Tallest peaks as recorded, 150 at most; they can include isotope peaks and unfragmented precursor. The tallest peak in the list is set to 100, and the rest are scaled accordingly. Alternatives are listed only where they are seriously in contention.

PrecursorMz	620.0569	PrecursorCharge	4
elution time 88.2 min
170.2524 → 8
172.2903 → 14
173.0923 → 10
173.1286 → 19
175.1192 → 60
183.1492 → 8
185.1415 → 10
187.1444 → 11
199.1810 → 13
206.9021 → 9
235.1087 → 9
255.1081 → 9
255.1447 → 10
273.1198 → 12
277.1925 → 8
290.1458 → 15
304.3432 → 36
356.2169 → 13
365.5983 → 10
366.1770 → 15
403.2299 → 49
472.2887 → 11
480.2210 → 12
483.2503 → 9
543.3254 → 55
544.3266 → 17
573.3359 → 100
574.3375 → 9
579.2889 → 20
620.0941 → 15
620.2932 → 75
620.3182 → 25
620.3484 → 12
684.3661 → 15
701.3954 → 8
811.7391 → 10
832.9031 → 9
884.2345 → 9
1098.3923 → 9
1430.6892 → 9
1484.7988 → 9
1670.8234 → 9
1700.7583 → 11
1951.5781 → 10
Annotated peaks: 175.1192 [y1 +R], 290.1458 [y2 +D], 403.2299 [y3 +I], 573.3359 [y5 +GL], 701.3954 [y6 +Q], 366.1770 [b3 +DIH], 480.2210 [b4 +N], 579.2889 [b5 +V], 273.1198 [y2-NH3], 684.3661 [y6-NH3], 173.0923 [int AT], 574.3375 [y5 13C]
Interpretation: DIHNVYGFYQHMATVQGLIDR
Estimated confidence: 90%
Monoisotopic mass: 2476.1958 Da | Bond coverage: 8 of 20 | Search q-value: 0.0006 | Stretches of unproven order: D1-H3, Y6-V15, G17-L18

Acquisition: Digest: trypsin. The experiment used Q Exactive as its mass spectrometer.